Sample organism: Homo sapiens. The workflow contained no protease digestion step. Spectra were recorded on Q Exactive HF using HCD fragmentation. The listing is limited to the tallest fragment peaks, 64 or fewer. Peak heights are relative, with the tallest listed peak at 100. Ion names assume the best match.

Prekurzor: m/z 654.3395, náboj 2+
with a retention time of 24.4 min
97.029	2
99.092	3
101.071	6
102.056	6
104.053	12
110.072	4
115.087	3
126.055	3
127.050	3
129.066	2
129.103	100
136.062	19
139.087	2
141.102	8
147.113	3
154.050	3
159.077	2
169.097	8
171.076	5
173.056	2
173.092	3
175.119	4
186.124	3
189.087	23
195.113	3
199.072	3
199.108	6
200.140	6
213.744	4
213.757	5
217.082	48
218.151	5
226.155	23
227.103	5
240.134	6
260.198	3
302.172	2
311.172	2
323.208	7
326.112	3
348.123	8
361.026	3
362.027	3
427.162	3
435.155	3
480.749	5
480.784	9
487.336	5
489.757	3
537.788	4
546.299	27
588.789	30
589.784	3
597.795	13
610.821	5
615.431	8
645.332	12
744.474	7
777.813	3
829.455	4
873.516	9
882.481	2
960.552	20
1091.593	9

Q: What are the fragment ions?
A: imm E at 102.056, imm M at 104.053, a2+ at 189.087, b2-H2O+ at 199.072, internal-AK at 200.140, b2+ at 217.082, y2+ at 260.198, b3+ at 348.123, b4+ at 435.155, y4+ at 487.336, y9-NH3++ at 537.788, y9++ at 546.299, b10++ at 588.789, y10++ at 610.821, y5+ at 615.431, parent-H2O++ at 645.332, y6+ at 744.474, y7+ at 873.516, y8+ at 960.552, y9+ at 1091.593

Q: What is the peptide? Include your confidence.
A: SEMSEEKRAKL [0.99]

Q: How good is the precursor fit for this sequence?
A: The theoretical value, m/z 654.3348, yields a relative error of +7.1 ppm.

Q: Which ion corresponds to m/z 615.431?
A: The peak at m/z 615.431 comes from y5+, that is, the last 5 residues (KRAKL), charge 1+.